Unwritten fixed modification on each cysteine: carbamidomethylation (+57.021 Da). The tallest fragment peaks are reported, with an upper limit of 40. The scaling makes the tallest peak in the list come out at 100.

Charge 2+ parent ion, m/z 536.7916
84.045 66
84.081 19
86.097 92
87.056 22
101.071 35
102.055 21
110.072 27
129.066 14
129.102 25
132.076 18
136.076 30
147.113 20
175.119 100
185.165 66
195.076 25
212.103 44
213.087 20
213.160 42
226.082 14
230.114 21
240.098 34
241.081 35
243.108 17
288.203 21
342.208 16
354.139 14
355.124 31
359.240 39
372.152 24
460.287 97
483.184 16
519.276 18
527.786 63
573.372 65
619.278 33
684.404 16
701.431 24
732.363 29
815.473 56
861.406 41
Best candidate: QENQLTAIR [0.99]
Elemental formula: C44H77N15O16; Calculated mass: 1071.5673 Da; Share of listed intensity explained: 64%; Backbone bonds with an ion: 7 of 8; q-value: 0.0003; Observed mass: 1071.569 Da; Residues the ladder does not order: Q1-E2
Fragment matches: 175.12 = y1; 288.20 = y2; 359.24 = y3; 460.29 = y4; 573.37 = y5; 701.43 = y6; 815.47 = y7; 372.15 = b3; 684.40 = y6-NH3; 240.10 = b2-H2O; 241.08 = b2-NH3; 354.14 = b3-H2O; 355.12 = b3-NH3; 483.18 = b4-NH3; 101.07 = a1; 230.11 = a2; 527.79 = precursor-H2O++; 243.11 = int NQ; 84.05 = imm. E-H2O; 86.10 = imm. L/I; 87.06 = imm. N; 102.06 = imm. E

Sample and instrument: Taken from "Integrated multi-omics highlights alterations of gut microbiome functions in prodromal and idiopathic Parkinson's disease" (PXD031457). Conditions of this sample: organism: human gut metagenome; material: feces. Proteins were proteolysed with trypsin. MS used: Q Exactive HF.